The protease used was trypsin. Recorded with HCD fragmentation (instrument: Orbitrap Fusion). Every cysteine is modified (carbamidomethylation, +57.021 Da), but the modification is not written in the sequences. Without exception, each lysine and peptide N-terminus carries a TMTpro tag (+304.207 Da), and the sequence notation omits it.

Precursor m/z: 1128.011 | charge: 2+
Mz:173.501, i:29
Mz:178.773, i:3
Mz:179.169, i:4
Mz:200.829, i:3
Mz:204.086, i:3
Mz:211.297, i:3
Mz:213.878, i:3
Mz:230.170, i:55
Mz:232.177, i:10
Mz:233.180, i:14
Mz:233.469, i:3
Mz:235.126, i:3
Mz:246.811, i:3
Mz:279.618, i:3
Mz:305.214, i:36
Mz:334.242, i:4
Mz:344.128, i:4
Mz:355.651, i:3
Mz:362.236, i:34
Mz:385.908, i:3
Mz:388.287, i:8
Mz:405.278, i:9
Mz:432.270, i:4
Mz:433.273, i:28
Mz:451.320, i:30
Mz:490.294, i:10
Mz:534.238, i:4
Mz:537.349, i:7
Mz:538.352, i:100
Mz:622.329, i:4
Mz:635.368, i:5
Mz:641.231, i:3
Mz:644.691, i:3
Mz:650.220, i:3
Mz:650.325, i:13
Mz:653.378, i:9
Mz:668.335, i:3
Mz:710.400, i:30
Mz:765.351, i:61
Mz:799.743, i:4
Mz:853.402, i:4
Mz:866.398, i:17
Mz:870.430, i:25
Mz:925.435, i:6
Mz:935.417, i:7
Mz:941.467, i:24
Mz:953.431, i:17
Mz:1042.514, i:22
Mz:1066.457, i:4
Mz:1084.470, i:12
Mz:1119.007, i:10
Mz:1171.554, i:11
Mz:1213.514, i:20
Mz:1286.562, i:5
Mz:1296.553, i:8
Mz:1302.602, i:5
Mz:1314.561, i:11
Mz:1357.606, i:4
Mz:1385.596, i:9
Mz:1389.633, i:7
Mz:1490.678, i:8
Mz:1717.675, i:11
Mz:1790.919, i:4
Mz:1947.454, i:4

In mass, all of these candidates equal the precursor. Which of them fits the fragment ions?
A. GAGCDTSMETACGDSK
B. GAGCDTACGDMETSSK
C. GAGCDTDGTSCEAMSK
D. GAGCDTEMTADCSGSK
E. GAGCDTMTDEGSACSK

Option A. A count of matched b and y ions gives 23 for A, 11 for B, 11 for C, 11 for D and 13 for E.

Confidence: 0.99
Annotation: 305.214 tag ion | 334.242 a1 | 362.236 b1 | 405.278 a2 | 433.273 b2 | 451.320 y1 | 490.294 b3 | 538.352 y2 | 622.329 a4 | 635.368 y3-H2O | 650.325 b4 | 653.378 y3 | 710.400 y4 | 765.351 b5 | 853.402 y5-NH3 | 866.398 b6 | 870.430 y5 | 925.435 a7 | 935.417 b7-H2O | 941.467 y6 | 953.431 b7 | 1042.514 y7 | 1066.457 b8-H2O | 1084.470 b8 | 1119.007 prec-H2O(2+) | 1171.554 y8 | 1213.514 b9 | 1286.562 a10 | 1296.553 b10-H2O | 1302.602 y9 | 1314.561 b10 | 1357.606 a11 | 1385.596 b11 | 1389.633 y10 | 1490.678 y11 | 1717.675 b14